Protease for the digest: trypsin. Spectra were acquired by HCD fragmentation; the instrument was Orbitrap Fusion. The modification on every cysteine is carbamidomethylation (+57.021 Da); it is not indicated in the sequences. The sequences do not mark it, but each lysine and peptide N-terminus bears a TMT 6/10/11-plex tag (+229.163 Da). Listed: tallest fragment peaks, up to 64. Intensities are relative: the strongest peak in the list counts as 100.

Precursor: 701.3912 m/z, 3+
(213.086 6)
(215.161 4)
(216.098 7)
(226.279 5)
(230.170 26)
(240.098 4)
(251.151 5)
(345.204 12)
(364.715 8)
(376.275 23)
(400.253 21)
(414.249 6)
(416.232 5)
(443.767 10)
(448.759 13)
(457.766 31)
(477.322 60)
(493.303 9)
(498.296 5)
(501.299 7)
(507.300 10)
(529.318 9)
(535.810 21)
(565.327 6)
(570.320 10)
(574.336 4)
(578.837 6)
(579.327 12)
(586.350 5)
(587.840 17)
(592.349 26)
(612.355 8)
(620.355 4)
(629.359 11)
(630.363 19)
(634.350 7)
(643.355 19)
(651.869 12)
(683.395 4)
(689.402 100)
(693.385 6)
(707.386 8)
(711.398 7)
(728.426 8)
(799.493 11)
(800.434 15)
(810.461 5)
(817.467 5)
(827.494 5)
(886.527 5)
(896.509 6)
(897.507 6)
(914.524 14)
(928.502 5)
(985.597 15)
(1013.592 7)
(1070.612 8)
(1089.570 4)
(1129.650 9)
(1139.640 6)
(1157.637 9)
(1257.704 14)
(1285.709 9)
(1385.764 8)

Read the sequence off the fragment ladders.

The precursor's neutral mass is 2101.152 Da, given m/z 701.3912 and charge 3+.

y series (read from the C-terminus; start 19.018, water plus a proton):
y1 376.275: +357.257 = K(+229.16)
y2 477.322: +101.047 = T
y3 592.349: +115.027 = D
y4 689.402: +97.053 = P
y5 817.467: +128.065 = Q
y? 1089.570: +272.103 = an unread stretch
Spacing between the final y ion and MH+: 1012.59 = an unread stretch

The b ions, taken from the N-terminus, build up from a proton (1.007):
b2 501.299: +500.292 = a gap (could be D + R, after taking off the terminal +229.16, in either order)
b4 728.426: +227.127 = a gap (could be A + R, or L/I + N, or Q + V, in either order)
b5 827.494: +99.068 = V
b6 914.524: +87.030 = S
b7 1013.592: +99.068 = V
b8 1070.612: +57.020 = G
b9 1157.637: +87.025 = S
b10 1285.709: +128.072 = Q

From these steps alone: <gap 500.292><gap 227.127>VSVGSQQPDTK.

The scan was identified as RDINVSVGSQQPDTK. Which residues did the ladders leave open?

(+229.16)-RD weighs 500.291, for the gap of 500.292.
IN weighs 227.127, for the gap of 227.127.
Total: 2101.153 Da calculated, 2101.152 Da from the precursor.

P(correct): 99%
Fragment annotation: 213.086 (int. PD), 216.098 (int. SQ), 230.170 (tag ion), 251.151 (b2++), 345.204 (y4++), 364.715 (b4++), 376.275 (y1), 414.249 (b5++), 448.759 (b6-H2O++), 457.766 (b6++), 477.322 (y2), 498.296 (b7-H2O++), 501.299 (b2), 507.300 (b7++), 535.810 (b8++), 570.320 (b9-H2O++), 574.336 (y3-H2O), 579.327 (b9++), 592.349 (y3), 634.350 (b10-H2O++), 643.355 (b10++), 689.402 (y4), 707.386 (b11++), 711.398 (b4-NH3), 728.426 (b4), 799.493 (a5), 800.434 (y5-NH3), 810.461 (b5-NH3), 817.467 (y5), 827.494 (b5), 886.527 (a6), 896.509 (b6-H2O), 897.507 (b6-H2O 13C), 914.524 (b6), 985.597 (a7), 1013.592 (b7), 1070.612 (b8), 1089.570 (y8), 1129.650 (a9), 1139.640 (b9-H2O), 1157.637 (b9), 1257.704 (a10), 1285.709 (b10)